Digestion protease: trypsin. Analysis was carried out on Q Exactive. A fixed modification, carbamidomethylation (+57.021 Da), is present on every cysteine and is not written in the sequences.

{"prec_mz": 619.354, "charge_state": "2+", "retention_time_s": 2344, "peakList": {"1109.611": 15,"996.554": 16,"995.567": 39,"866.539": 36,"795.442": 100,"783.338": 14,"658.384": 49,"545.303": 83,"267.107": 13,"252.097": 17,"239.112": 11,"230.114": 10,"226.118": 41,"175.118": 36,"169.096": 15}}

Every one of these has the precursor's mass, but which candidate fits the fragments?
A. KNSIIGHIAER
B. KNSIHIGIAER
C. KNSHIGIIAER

B, that is, KNSIHIGIAER. Compare the matched b and y ions: 4 for A, 6 for B and 4 for C.

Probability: 0.99
Explained peaks: 175.118 y1, 545.303 y5, 658.384 y6, 795.442 y7, 995.567 y9, 1109.611 y10, 226.118 b2-NH3